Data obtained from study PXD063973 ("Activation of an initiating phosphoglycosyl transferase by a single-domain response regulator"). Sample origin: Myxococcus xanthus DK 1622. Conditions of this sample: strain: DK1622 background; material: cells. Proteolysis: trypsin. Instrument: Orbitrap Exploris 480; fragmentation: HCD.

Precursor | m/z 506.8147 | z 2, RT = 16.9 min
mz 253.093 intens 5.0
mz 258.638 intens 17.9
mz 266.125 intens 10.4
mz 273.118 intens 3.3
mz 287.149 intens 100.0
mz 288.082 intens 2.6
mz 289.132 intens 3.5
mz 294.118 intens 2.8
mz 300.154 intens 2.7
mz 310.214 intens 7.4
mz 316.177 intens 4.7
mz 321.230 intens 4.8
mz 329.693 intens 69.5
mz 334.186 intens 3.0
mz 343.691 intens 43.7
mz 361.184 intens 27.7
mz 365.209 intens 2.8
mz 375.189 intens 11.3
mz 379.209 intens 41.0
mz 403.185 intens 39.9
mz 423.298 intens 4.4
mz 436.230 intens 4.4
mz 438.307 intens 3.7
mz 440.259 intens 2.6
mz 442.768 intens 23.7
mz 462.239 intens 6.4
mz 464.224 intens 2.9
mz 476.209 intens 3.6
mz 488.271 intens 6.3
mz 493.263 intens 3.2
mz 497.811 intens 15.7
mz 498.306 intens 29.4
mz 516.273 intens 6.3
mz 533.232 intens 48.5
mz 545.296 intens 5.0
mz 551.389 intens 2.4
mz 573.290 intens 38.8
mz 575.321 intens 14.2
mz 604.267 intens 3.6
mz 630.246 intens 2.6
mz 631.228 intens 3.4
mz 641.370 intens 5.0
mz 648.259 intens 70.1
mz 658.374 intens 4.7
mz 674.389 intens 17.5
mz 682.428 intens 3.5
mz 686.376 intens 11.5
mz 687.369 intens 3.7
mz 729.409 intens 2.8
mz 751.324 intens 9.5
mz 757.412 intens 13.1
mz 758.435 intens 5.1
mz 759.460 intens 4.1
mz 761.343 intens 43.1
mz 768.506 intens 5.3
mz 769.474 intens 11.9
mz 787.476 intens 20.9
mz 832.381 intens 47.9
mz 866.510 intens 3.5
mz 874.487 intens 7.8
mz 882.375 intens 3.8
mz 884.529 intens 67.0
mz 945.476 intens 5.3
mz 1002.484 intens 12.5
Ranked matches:
  KPLVIMSPK (prob. 99%)
PTMs: none | Theoretical neutral mass: 1011.6151 Da | Error: -0.2 ppm | Intensity explained: 24% | Cleavages seen: 8 of 8 | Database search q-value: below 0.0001 | Taxon: Myxococcus xanthus | Precursor neutral mass: 1011.615 Da | Order taken from the database: none
Fragment ions:
310.214: PLV internal
321.230: b3-18
423.298: PLVI internal
438.307: b4
442.768: y8^2
462.239: y4
497.811: prec-18^2
498.306: prec-17^2
551.389: b5
575.321: y5
641.370: PLVIMS internal
674.389: y6
682.428: b6
769.474: b7
787.476: y7
866.510: b8
884.529: y8
Looks chimeric with: HGAHLGIALDGDADR (3+, m/z 506.59): b3 266.125, y3 361.184, b4 403.185, y4 476.209, y5 533.232, b6 573.290, y6 648.259, b7 686.376, b8 757.412, y7 761.343, y8 832.381, y10 1002.484